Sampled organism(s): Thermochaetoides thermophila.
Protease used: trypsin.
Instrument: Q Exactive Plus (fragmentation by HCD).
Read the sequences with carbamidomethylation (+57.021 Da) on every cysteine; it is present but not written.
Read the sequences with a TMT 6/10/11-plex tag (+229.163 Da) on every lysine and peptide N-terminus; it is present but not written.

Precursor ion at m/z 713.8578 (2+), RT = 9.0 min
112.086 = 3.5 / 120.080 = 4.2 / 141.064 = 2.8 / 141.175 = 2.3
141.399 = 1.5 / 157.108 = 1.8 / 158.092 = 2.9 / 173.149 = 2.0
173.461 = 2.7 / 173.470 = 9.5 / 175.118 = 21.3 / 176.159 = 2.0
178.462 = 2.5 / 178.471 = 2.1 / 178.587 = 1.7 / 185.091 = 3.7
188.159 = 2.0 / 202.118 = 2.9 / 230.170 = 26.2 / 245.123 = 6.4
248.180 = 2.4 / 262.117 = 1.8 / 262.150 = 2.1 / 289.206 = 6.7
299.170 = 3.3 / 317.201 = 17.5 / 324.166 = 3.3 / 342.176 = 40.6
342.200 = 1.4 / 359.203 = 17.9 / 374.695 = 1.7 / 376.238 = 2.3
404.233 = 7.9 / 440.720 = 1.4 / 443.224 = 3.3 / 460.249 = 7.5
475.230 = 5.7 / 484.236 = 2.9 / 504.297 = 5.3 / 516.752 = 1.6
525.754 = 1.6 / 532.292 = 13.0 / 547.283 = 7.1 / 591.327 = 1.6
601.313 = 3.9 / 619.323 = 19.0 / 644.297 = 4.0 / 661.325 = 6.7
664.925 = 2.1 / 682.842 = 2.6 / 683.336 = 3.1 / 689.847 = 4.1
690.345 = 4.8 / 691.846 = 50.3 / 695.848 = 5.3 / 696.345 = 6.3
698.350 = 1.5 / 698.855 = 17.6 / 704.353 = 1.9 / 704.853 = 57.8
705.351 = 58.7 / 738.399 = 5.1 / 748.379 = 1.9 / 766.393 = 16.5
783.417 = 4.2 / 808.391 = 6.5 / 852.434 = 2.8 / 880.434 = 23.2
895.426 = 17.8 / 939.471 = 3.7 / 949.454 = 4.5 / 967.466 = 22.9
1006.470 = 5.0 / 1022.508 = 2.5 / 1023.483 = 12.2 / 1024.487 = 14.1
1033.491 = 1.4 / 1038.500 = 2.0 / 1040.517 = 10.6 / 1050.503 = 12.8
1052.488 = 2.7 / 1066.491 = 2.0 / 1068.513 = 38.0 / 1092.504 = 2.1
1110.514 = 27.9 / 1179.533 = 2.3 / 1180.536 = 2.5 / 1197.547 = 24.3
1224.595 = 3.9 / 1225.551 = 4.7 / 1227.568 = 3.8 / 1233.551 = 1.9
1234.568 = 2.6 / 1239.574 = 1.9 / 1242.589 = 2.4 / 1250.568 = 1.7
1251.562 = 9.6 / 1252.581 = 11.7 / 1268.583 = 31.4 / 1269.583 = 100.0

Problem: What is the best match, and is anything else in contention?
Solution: SSQSFNSTPSR, 99%

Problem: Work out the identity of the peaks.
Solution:
112.086  Imm-R-NH3
120.080  Imm-F
157.108  y_1-H2O
158.092  y_1-NH3
175.118  y_1
185.091  internal PS
230.170  whole tag
245.123  y_2-NH3
262.117  internal FN
262.150  y_2
289.206  a_1
317.201  b_1
342.176  y_3-NH3
359.203  y_3
376.238  a_2
404.233  b_2
443.224  y_4-NH3
460.249  y_4
504.297  a_3
532.292  b_3
547.283  y_5
591.327  a_4
601.313  b_4-H2O
619.323  b_4
644.297  y_6-NH3
661.325  y_6
704.853  precursor-H2O++
705.351  precursor-NH3++
738.399  a_5
748.379  b_5-H2O
766.393  b_5
808.391  y_7
852.434  a_6
880.434  b_6
895.426  y_8
939.471  a_7
949.454  b_7-H2O
967.466  b_7
1023.483  y_9
1024.487  y_9 M+1
1040.517  a_8
1050.503  b_8-H2O
1068.513  b_8
1092.504  y_10-H2O
1110.514  y_10

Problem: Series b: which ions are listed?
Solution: b1, b2, b3, b4, b5, b6, b7 and b8.

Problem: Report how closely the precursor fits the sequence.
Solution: m/z calculated: 713.8598. Resulting error: -2.8 ppm.

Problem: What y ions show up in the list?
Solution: y1, y2, y3, y4, y5, y6, y7, y8, y9 and y10.

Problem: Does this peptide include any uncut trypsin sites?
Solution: Zero missed sites.